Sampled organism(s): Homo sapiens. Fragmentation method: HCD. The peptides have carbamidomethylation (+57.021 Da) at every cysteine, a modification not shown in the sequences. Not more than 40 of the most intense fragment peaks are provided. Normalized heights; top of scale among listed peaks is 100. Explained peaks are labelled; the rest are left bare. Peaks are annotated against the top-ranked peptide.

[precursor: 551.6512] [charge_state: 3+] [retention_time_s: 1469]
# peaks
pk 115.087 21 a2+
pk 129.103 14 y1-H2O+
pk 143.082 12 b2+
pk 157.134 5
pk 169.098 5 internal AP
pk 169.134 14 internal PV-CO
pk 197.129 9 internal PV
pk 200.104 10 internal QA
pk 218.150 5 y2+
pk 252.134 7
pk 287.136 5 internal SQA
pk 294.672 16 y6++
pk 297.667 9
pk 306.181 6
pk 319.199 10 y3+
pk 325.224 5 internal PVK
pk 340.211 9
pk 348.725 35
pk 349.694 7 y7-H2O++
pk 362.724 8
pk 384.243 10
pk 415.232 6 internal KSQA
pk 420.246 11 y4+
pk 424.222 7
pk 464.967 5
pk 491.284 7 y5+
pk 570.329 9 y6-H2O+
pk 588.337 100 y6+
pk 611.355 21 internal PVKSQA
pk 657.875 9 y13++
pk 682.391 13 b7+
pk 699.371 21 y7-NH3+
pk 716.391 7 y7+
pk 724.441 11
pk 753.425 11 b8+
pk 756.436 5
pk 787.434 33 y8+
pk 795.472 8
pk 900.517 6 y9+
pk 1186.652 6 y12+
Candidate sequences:
  AAPVKSQAIAQPATTAK (very high, 99%)
Formula: C72H125N21O23; Share of listed intensity explained: 76%; Backbone bonds with an ion: 12 of 16; Source protein: Alpha-ketoglutarate-dependent dioxygenase alkB homolog 3 (ALKBH3, Q96Q83); Location: 15-31; Observed mass: 1651.932 Da; Order not shown by the fragments: P3-V4, S6-Q7, A16-K17